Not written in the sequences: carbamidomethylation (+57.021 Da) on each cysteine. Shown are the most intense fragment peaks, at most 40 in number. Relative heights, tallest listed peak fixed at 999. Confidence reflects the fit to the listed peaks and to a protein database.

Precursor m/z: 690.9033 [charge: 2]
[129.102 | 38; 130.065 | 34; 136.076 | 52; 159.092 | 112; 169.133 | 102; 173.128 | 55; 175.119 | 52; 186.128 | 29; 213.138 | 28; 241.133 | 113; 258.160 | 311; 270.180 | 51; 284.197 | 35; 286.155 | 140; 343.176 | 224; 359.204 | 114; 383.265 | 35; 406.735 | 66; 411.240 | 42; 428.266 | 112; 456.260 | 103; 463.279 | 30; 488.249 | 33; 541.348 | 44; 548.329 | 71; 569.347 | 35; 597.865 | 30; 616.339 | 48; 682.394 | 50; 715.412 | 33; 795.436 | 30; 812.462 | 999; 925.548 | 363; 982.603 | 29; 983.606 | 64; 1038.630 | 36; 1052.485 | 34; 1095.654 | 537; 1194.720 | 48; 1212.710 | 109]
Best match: WVGILPVKEPSR [99%]
Modifications: none
Theoretical neutral mass: 1379.7925 Da
Precursor mass error: -0.3 ppm
Intensity explained: 84%
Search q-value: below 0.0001
Source protein: Thiamine pyrophosphokinase (SMACR_05633, A0A8S8ZM02)
Taxon: Sordaria macrospora
Observed mass: 1379.792 Da
Interpreted peaks:
[129.102 | 38 unassigned; 130.065 | 34 unassigned; 136.076 | 52 unassigned; 159.092 | 112 imm W; 169.133 | 102 unassigned; 173.128 | 55 unassigned; 175.119 | 52 y1; 186.128 | 29 unassigned; 213.138 | 28 unassigned; 241.133 | 113 unassigned; 258.160 | 311 a2; 270.180 | 51 VGI internal; 284.197 | 35 GIL internal; 286.155 | 140 b2; 343.176 | 224 b3; 359.204 | 114 y3; 383.265 | 35 VGIL internal; 406.735 | 66 y7++; 411.240 | 42 unassigned; 428.266 | 112 a4; 456.260 | 103 b4; 463.279 | 30 y8++; 488.249 | 33 y4; 541.348 | 44 a5; 548.329 | 71 y10++; 569.347 | 35 b5; 597.865 | 30 y11++; 616.339 | 48 y5; 682.394 | 50 parent-NH3++; 715.412 | 33 y6; 795.436 | 30 y7-NH3; 812.462 | 999 y7; 925.548 | 363 y8; 982.603 | 29 unassigned; 983.606 | 64 unassigned; 1038.630 | 36 y9; 1052.485 | 34 unassigned; 1095.654 | 537 y10; 1194.720 | 48 y11; 1212.710 | 109 unassigned]

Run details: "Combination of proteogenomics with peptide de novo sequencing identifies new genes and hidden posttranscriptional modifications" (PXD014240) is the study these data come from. The origin of the sample is Sordaria macrospora. Sample details: strain: R19027 (wild type); genotype: wild type; genome: PRJNA391581; material: mycelium; time: 7 days; medium: BMM liquid medium; method: trypsin digestion, pH 8. The digesting enzyme was trypsin.